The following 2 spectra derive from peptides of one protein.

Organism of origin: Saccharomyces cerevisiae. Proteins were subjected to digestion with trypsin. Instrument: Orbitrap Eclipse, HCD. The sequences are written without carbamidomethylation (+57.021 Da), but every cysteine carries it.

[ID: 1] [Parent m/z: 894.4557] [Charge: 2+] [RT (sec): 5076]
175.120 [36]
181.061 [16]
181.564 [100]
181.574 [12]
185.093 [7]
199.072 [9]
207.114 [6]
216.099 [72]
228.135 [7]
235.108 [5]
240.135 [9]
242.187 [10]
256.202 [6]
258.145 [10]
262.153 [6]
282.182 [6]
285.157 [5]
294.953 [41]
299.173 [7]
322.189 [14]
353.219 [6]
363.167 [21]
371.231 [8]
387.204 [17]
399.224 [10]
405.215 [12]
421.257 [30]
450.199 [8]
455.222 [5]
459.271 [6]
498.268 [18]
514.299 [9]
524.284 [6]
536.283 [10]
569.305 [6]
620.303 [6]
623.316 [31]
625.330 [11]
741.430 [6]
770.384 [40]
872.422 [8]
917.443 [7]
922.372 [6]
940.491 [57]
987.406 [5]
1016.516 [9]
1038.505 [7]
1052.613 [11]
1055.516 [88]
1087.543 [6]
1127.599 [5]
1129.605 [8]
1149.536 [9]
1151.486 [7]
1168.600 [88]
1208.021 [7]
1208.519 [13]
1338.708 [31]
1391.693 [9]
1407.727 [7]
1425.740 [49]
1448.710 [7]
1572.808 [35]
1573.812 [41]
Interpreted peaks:
y1+ +R 175.120
y2+ +F 322.189
y3+ +V 421.257
y4+ +D 536.283
y5+ +S 623.316
y6+ +F 770.384
y7+ +K(+42.01) 940.491
y8+ +D 1055.516
y9+ +L 1168.600
y10+ +K(+42.01) 1338.708
y11+ +S 1425.740
y12+ +F 1572.808
b2+ +SQ 216.099
b3+ +F 363.167
b4+ +S 450.199
b5+ +K(+42.01) 620.303
y11-H2O+ 1407.727
b2-NH3+ 199.072
b12-H2O+ 1448.710
internal FS-CO 207.114
internal FS 235.108
internal SK(+42.01)-H2O 240.135
internal SK(+42.01) 258.145
internal SK(+42.01)L-H2O 353.219
internal SK(+42.01)L 371.231
internal FSK(+42.01)-H2O 387.204
internal K(+42.01)LD 399.224
internal FSK(+42.01) 405.215
y12+ 13C 1573.812
Peptide matches:
1) SQFSK(+42.01)LDK(+42.01)FSDVFR 0.90

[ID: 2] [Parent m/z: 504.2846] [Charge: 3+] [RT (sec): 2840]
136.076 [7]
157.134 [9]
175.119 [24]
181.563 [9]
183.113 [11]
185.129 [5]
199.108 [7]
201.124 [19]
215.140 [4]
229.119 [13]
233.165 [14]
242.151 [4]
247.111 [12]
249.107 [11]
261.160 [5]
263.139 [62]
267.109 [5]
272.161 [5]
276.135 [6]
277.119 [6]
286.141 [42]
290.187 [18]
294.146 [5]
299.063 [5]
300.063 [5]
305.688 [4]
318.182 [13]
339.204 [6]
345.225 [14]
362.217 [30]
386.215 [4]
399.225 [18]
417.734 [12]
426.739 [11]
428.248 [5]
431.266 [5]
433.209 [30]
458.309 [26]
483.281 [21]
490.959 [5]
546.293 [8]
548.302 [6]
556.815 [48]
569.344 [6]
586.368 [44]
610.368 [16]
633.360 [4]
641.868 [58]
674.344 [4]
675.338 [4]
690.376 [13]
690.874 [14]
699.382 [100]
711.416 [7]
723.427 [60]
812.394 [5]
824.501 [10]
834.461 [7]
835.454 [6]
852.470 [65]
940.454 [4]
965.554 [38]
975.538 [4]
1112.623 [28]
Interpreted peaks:
y1+ +R 175.119
y2+ +K(+42.01) 345.225
y3+ +L 458.309
y4+ +Q 586.368
y5+ +H 723.427
y5++ 362.217
y6+ +E 852.470
y6++ 426.739
y7+ +I 965.554
y7++ 483.281
y8+ +F 1112.623
y8++ 556.815
y9++ +K(+42.01) 641.868
y9+++ 428.248
y10++ +D 699.382
b2+ +LD 229.119
b3+ +K(+42.01) 399.225
b4+ +F 546.293
y4-NH3+ 569.344
y6-H2O+ 834.461
y6-H2O++ 417.734
y8-NH3++ 548.302
y9-NH3++ 633.360
y10-H2O++ 690.376
y10-NH3++ 690.874
a2+ 201.124
internal FI-CO 233.165
internal QL 242.151
internal FI 261.160
internal EH 267.109
internal DK(+42.01) 286.141
internal K(+42.01)F-CO 290.187
internal K(+42.01)F 318.182
internal K(+42.01)FI 431.266
internal DK(+42.01)F 433.209
Peptide matches:
1) LDK(+42.01)FIEHQLK(+42.01)R 0.90

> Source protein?
Probable ATP-dependent RNA helicase DHR1 (ECM16, Q04217).

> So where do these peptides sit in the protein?
LDKFIEHQLKR (97-107), SQFSKLDKFSDVFR (992-1005).

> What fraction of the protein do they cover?
Sequence coverage is 2% (25 of 1267 residues).